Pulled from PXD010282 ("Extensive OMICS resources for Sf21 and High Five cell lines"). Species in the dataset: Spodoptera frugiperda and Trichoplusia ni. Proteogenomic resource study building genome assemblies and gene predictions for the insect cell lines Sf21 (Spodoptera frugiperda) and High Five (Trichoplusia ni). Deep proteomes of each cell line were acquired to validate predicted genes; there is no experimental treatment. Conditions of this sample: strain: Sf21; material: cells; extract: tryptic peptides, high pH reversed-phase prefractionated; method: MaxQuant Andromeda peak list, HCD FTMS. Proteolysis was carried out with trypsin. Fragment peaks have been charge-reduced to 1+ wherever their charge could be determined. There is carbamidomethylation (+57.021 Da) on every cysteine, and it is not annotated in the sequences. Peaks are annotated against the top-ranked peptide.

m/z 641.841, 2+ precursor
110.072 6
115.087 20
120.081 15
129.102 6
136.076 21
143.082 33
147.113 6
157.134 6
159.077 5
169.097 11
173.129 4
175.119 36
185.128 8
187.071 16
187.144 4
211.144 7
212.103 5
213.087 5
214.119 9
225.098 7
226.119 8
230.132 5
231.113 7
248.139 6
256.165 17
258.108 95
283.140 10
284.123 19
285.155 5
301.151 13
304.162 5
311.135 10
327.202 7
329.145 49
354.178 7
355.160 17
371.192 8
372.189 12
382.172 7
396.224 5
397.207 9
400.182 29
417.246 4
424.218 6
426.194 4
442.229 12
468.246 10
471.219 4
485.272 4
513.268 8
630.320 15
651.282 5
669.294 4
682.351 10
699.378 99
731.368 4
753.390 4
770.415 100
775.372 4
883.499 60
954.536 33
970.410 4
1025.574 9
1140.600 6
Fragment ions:
m/z 175.119: y1
m/z 304.162: y2
m/z 417.246: y3
m/z 699.378: y6
m/z 770.415: y7
m/z 883.499: y8
m/z 954.536: y9
m/z 1025.574: y10
m/z 1140.600: y11
m/z 143.082: b2
m/z 258.108: b3
m/z 329.145: b4
m/z 400.182: b5
m/z 513.268: b6
m/z 682.351: y6-NH3
m/z 753.390: y7-NH3
m/z 311.135: b4-H2O
m/z 382.172: b5-H2O
m/z 115.087: a2
m/z 301.151: a4
m/z 372.189: a5
m/z 485.272: a6
m/z 157.134: int. AL-CO
m/z 159.077: int. AD-CO
m/z 185.128: int. AL
m/z 187.071: int. AD
m/z 226.119: int. PQ
m/z 256.165: int. AAL
m/z 283.140: int. GPQ
m/z 327.202: int. AALA
m/z 354.178: int. AGPQ
m/z 371.192: int. QLE
m/z 396.224: int. GPQL
m/z 468.246: int. PQLE
First choice: AADAALAGPQLER
Certainty: confident, 99%
Also possible: none close
Elemental formula: C54H91N17O19
Explained intensity: 76%
Measured neutral mass: 1281.667 Da